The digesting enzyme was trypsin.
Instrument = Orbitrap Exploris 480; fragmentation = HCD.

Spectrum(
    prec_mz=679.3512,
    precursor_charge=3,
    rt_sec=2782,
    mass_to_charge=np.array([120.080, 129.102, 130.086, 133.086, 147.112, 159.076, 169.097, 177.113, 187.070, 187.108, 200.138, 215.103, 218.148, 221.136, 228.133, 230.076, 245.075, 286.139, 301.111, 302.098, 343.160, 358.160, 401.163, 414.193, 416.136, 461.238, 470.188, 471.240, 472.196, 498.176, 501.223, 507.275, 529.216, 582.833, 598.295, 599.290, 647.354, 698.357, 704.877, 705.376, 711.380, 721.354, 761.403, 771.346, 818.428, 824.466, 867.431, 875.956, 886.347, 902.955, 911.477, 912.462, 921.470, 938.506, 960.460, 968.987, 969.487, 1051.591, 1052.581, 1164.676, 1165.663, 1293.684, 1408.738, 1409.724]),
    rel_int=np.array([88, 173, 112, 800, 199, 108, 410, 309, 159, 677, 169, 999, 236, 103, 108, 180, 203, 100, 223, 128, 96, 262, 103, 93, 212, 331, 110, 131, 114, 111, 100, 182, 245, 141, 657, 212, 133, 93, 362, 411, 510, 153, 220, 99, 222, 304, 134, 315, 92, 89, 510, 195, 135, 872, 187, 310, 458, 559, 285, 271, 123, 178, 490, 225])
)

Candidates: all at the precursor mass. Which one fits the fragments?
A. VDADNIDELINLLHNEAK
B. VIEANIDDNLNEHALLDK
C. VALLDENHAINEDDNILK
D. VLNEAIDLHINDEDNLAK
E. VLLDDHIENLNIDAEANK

A; VDADNIDELINLLHNEAK. b and y ions matched: 21 for A, 3 for B, 4 for C, 3 for D and 3 for E.

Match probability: 99%
Peak identities:
mz,ion
147.112,y1
218.148,y2
461.238,y4
598.295,y5
711.380,y6
824.466,y7
938.506,y8
1051.591,y9
1164.676,y10
582.833,y10++
647.354,y11++
1408.738,y12
704.877,y12++
761.403,y13++
818.428,y14++
875.956,y15++
911.477,y16++
968.987,y17++
215.103,b2
286.139,b3
401.163,b4
129.102,y1-H2O
130.086,y1-NH3
200.138,y2-H2O
921.470,y8-NH3
867.431,y15-NH3++
902.955,y16-NH3++
960.460,y17-NH3++
498.176,b5-NH3
187.108,a2
159.076,int DA-CO
187.070,int DA
228.133,int NI
230.076,int DN
245.075,int DE
302.098,int DAD
343.160,int DNI
358.160,int IDE
705.376,y12++ M+1
969.487,y17++ M+1